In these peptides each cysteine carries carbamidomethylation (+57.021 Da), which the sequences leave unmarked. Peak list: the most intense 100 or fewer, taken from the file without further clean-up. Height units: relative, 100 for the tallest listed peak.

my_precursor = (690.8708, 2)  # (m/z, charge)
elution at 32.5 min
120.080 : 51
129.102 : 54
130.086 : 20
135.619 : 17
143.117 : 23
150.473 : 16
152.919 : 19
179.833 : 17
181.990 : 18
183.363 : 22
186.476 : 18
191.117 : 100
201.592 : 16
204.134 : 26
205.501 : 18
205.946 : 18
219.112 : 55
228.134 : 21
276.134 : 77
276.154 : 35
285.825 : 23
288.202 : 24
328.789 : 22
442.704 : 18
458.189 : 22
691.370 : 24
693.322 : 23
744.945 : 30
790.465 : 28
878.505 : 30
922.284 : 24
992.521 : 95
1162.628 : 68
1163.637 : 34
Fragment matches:
276.154,y2
790.465,y7
1162.628,y11
219.112,b2
276.134,b3
129.102,y1-H2O
130.086,y1-NH3
191.117,a2
120.080,F immonium
1163.637,y11 13C
Rank 1: AFGLDSSSVKIEK
ID confidence: 90%
Precursor error: -1.9 ppm
Intensity explained: 47%
Protein's organism: Flavobacterium johnsoniae

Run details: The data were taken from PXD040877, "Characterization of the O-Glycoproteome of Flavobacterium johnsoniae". Sample organism: Flavobacterium johnsoniae UW101. Experimental condition: strain: UW101; extract: SDS-PAGE gel bands, trypsin digest. The protease used was trypsin. Acquisition was done on Orbitrap Fusion Lumos.